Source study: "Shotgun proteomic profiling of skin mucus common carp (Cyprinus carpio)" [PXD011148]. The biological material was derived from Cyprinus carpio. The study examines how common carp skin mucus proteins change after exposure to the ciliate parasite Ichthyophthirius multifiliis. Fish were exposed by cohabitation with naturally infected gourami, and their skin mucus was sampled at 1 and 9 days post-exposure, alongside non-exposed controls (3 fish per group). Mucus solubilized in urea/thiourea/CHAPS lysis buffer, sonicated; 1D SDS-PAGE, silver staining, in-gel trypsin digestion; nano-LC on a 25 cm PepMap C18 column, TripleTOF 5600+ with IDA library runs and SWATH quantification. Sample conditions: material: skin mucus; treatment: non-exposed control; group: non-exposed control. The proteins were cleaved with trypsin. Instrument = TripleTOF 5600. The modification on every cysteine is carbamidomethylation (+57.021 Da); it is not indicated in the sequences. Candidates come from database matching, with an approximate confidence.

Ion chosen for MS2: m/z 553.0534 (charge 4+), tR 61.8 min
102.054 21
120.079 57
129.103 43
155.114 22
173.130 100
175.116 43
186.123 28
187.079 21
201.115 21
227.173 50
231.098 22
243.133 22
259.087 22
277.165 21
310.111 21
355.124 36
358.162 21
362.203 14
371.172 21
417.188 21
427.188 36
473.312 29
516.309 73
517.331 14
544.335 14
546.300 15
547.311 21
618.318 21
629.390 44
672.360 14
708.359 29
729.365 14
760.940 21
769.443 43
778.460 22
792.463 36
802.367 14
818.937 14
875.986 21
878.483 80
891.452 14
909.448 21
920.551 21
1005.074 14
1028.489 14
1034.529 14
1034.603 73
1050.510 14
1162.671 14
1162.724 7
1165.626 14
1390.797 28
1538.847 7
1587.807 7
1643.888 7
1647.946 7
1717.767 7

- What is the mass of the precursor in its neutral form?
  (m/z − 1.00728) × 4 = 2208.184 Da.

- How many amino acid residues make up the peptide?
  It contains 18 residues.

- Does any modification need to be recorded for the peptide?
  No, none.

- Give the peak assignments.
  - 102.05: Imm-E
- 120.08: Imm-F
- 173.13: a(2)
- 175.12: y(1)
- 516.31: y(4)
- 629.39: y(5)
- 760.94: y(12)-17^2
- 769.44: y(12)^2
- 792.46: y(6)
- 802.37: b(7)-17
- 875.99: y(14)^2
- 920.55: y(7)
- 1034.60: y(8)
- 1162.67: y(9)
- 1390.80: y(11)

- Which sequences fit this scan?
  TVEENVFDLKNKYIVLER [very strong, 99%]

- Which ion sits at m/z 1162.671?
  Identity of m/z 1162.671: y(9) - the last 9 residues (KNKYIVLER), charge 1+.